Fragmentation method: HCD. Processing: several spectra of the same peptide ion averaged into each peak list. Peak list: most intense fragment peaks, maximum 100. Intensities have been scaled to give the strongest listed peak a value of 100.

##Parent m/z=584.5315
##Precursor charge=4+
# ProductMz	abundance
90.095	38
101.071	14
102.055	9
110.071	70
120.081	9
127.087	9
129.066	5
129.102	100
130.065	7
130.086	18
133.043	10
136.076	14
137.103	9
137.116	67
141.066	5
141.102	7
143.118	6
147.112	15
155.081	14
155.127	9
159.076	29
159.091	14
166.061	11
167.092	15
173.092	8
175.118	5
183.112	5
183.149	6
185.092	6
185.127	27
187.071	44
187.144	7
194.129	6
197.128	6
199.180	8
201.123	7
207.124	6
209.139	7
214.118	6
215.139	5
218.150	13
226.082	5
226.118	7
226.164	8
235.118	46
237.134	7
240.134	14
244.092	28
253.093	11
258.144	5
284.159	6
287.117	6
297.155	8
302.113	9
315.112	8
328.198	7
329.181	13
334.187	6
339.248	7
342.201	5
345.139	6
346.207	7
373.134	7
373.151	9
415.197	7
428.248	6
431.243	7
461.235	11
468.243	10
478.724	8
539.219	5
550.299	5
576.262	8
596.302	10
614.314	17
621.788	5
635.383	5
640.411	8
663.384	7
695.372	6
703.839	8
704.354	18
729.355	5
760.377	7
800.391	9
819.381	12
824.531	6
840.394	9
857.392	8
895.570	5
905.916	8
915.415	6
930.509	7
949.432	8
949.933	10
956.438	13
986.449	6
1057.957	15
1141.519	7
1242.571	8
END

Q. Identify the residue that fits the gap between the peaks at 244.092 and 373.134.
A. Subtraction gives 129.042, which matches the residue mass of glutamate (E) (129.043).

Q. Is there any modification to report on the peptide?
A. The answer is yes: a heavy SILAC label on K5.

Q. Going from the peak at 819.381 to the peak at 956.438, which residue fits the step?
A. The residue matching the gap of 137.057 is histidine (H), residue mass 137.059.

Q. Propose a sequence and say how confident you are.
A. DAGEK(+8.01)LWDAVTGQHDKDDQAK
Probability correct: 99%

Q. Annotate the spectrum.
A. 147.11 -> y1 | 218.15 -> y2 | 346.21 -> y3 | 461.24 -> y4 | 576.26 -> y5 | 704.35 -> y6 | 819.38 -> y7 | 956.44 -> y8 | 478.72 -> y8^2 | 1141.52 -> y10 | 1242.57 -> y11 | 621.79 -> y11^2 | 857.39 -> y15^2 | 187.07 -> b2 | 244.09 -> b3 | 373.13 -> b4 | 129.10 -> y1-18 | 130.09 -> y1-17 | 201.12 -> y2-17 | 328.20 -> y3-18 | 329.18 -> y3-17 | 226.08 -> b3-18 | 986.45 -> b18-18^2 | 159.08 -> a2 | 345.14 -> a4 | 240.13 -> internal-VTG-18 | 258.14 -> internal-VTG | 373.15 -> internal-WDA | 415.20 -> internal-LWD | 101.07 -> immonium Q | 102.06 -> immonium E | 110.07 -> immonium H | 159.09 -> immonium W

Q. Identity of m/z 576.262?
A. For m/z 576.262, the assignment is y5: the last 5 residues (DDQAK), charge 1+.

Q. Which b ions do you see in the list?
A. b2, b3 and b4.